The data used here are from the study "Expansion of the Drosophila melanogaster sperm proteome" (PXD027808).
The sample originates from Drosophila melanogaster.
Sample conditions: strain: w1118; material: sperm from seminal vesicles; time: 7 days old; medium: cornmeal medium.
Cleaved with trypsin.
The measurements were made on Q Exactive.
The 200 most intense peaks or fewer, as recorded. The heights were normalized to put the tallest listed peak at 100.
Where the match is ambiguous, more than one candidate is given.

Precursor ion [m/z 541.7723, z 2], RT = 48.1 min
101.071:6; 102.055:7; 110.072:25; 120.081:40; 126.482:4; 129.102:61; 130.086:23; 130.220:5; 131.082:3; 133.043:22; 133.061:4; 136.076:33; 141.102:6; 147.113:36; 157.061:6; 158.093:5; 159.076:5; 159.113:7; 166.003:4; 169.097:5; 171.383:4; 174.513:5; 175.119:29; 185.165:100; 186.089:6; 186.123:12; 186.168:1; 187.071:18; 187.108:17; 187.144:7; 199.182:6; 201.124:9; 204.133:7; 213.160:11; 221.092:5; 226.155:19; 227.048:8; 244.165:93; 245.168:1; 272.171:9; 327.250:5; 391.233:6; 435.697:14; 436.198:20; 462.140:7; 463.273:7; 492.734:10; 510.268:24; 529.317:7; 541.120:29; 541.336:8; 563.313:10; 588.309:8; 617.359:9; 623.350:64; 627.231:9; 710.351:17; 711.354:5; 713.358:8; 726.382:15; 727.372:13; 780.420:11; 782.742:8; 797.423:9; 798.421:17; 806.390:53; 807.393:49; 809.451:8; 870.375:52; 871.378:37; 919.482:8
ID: VLC[Carbamidomethyl]M[Oxidation]TAFPK [secure, 99%]
Modified residues: carbamidomethylation on C3 and oxidation on M4; Calculated mass: 1081.5300 Da; Precursor mass error: +0.0 ppm; Intensity explained: 53%; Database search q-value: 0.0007; Protein's organism: Drosophila melanogaster; Residues whose order the peaks leave open: V1-L2, T5-A6
Ion assignments: 120.081 (immonium F) | 129.102 (y(1)-H2O) | 130.086 (y(1)-NH3) | 133.043 (immonium C(cam)) | 147.113 (y(1)) | 185.165 (a(2)) | 186.168 (a(2) M+1) | 213.160 (b(2)) | 226.155 (y(2)-H2O) | 244.165 (y(2)) | 245.168 (y(2) M+1) | 391.233 (y(3)) | 435.697 (y(7)++) | 563.313 (y(5)) | 710.351 (y(6)) | 711.354 (y(6) M+1) | 806.390 (y(7)-CH4SO) | 807.393 (y(7)-CH4SO M+1) | 870.375 (y(7)) | 871.378 (y(7) M+1)